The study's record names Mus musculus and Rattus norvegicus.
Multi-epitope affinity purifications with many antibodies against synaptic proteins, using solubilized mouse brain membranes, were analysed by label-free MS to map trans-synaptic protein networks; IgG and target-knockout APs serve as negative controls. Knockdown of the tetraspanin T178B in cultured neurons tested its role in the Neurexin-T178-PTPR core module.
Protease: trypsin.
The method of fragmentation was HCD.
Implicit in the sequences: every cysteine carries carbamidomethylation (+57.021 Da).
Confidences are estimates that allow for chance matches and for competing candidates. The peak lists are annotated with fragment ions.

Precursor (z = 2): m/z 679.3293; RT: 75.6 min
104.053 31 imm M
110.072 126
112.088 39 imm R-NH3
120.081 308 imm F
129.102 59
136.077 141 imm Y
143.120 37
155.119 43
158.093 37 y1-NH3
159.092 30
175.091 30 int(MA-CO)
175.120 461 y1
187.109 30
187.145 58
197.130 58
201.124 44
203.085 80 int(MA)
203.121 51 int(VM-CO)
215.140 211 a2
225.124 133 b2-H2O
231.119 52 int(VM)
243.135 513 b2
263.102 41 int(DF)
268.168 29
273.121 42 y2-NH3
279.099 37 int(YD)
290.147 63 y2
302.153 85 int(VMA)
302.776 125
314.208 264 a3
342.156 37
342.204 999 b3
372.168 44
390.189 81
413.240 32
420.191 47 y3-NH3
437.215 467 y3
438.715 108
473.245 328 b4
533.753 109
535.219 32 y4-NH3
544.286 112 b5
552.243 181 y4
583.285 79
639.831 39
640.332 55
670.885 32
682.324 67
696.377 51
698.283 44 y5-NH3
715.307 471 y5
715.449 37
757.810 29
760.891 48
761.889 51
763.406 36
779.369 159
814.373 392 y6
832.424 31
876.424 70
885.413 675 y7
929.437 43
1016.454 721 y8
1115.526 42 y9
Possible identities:
1. (+27.99)-TLVMAVYDFDR	90%
Modifications: formylation on the N-terminus
Chemical formula: C61H92N14O19S
Calculated monoisotopic mass: 1356.6384 Da
Error: +4.2 ppm
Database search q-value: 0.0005